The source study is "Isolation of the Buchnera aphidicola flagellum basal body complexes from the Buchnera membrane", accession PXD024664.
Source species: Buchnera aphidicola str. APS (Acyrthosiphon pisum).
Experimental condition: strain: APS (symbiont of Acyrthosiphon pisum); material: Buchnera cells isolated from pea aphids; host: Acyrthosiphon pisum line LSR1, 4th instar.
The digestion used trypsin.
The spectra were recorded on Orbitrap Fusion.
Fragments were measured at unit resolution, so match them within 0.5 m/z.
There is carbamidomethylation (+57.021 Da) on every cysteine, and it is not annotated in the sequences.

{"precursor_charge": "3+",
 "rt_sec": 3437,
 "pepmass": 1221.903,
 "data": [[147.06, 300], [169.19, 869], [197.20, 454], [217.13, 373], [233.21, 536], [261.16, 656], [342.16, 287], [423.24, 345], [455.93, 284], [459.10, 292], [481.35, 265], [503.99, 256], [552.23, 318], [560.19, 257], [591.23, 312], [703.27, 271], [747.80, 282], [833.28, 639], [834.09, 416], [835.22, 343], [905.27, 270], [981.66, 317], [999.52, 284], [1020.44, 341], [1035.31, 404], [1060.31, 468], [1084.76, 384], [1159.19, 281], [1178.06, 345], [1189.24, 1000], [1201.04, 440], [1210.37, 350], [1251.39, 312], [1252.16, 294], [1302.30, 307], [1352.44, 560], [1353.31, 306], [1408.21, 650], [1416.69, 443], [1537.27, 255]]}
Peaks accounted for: {"b2": 261.16, "b7": 833.28, "y24^2": 1352.44, "a2": 233.21, "b7+i": 834.09, "y18^2": 1035.31, "y19^2": 1084.76, "y3": 423.24, "y21^2": 1178.06, "y4": 552.23, "y22^2": 1251.39, "y1": 147.06, "b4-H2O": 459.10, "y17^2": 999.52, "b6-NH3": 703.27, "b8^2": 481.35}
Candidates:
  M[Oxidation]LSEDQIQTTFADVAGCDEAKEEVSELVEYLK | 0.90
Mods: oxidation on M1; Calculated mass: 3662.6855 Da; Share of listed intensity explained: 40%; Bonds covered: 11 of 31; Neutral mass: 3662.687 Da; Order not shown by the fragments: M1-L2, S3-I7, A12-D13, G16-V28, Y30-L31